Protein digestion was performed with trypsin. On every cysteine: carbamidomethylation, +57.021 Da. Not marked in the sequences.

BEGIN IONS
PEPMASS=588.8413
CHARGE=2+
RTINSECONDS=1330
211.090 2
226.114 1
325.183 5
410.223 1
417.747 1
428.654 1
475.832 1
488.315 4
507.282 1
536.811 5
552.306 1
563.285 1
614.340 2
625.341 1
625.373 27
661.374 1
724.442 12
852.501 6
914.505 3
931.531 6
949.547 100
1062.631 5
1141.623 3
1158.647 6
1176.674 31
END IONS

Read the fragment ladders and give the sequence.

Precursor (2+) at m/z 588.8413: neutral mass 1175.668 Da.

The y series goes from the C-terminus, and its starting value is water plus a proton (19.018):
y? 488.315: +469.297 = a gap, not read here
y? 625.373: +137.058 = H
y? 724.442: +99.069 = V
y? 852.501: +128.059 = Q
y? 949.547: +97.046 = P
y? 1062.631: +113.084 = L/I
Beyond the last y ion, up to the whole peptide (MH+): 114.04 = N

b series, read from the N-terminus, starting from a proton (1.007):
b? 325.183: +324.176 = a gap, not read here
b? 552.306: +227.123 = a gap that fits A + R, or L/I + N, or Q + V (order open)

That gives NLPQVH(469.297 Da); these steps do not settle the rest. L is written for L/I.

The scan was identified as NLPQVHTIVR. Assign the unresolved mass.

469.297 Da is TIVR, whose residues add up to 469.301.
Calculated mass 1175.677 Da; observed 1175.668 Da.

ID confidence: 0.99
Peak assignments: 488.32 = y4, 625.37 = y5, 724.44 = y6, 852.50 = y7, 949.55 = y8, 1062.63 = y9, 325.18 = b3, 552.31 = b5, 417.75 = y7-18^2, 931.53 = y8-18, 1176.67 = precursor, 563.29 = int. PQVHT